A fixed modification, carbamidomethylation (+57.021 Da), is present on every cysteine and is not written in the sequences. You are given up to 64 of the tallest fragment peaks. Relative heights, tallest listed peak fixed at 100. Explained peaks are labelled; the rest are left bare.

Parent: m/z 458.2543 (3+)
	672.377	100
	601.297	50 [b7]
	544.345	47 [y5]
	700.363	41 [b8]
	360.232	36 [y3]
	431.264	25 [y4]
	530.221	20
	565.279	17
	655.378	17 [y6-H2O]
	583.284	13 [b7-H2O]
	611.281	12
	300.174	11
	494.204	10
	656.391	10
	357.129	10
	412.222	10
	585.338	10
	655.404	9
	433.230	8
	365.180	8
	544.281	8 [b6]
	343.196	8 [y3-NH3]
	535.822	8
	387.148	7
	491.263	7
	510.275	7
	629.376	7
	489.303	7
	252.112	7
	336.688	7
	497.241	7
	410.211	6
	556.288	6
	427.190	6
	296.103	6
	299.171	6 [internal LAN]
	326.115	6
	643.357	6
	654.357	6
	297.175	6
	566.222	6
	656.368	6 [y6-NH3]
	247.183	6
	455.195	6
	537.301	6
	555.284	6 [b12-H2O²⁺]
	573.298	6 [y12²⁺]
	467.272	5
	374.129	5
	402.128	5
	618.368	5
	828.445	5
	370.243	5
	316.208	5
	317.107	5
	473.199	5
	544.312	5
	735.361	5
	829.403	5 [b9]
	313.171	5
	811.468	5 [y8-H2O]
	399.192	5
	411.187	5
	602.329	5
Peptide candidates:
* VKGDGSGVELANVK | 0.90
Chemical formula: C58H101N17O21
Precursor error: +3.8 ppm
Share of listed intensity explained: 38%
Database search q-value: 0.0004
Species: Brucella abortus

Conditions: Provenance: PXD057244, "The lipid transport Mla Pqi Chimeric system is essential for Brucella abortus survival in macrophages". The sample derives from Brucella abortus. Sample details: material: cell lysate; extract: Strep-tag affinity pull-down of MpcA (MagStrep XT beads). Protein cleavage by trypsin. Analysis was carried out on timsTOF Pro.